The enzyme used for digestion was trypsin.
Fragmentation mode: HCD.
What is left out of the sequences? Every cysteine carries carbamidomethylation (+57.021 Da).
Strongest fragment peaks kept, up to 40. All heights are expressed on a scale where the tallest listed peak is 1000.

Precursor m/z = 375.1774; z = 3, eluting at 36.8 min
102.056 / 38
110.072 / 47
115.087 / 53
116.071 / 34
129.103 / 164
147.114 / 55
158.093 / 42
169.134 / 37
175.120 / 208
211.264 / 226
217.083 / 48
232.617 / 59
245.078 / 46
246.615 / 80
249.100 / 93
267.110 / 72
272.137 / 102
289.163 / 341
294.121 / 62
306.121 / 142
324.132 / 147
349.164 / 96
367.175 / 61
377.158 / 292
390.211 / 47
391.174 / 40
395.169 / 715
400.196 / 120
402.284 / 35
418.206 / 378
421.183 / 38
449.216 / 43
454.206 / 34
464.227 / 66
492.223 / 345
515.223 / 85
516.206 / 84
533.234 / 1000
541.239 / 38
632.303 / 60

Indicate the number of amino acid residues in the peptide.
Length: 10 residues.

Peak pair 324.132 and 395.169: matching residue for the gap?
The spacing comes out at 71.037. That corresponds to alanine (A), residue mass 71.037.

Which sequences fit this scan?
1) EHGAPVDENR [firm, 99%]

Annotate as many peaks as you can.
[(175.12, "y1+"), (289.16, "y2+"), (418.21, "y3+"), (533.23, "y4+"), (632.30, "y5+"), (267.11, "b2+"), (324.13, "b3+"), (395.17, "b4+"), (492.22, "b5+"), (246.62, "b5++"), (158.09, "y1-NH3+"), (272.14, "y2-NH3+"), (400.20, "y3-H2O+"), (515.22, "y4-H2O+"), (516.21, "y4-NH3+"), (249.10, "b2-H2O+"), (306.12, "b3-H2O+"), (377.16, "b4-H2O+"), (102.06, "a1+"), (367.18, "a4+"), (464.23, "a5+"), (217.08, "int. DE-CO"), (245.08, "int. DE"), (110.07, "H immonium")]

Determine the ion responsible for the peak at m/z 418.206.
Ion y3+ is the peak at m/z 418.206: the last 3 residues (ENR), charge 1+.

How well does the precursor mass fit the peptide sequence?
Since the calculated m/z is 375.1757, the error works out to +4.4 ppm.

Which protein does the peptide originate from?
Superoxide dismutase [Cu-Zn] (Sod1, P61851), residues 69 to 78.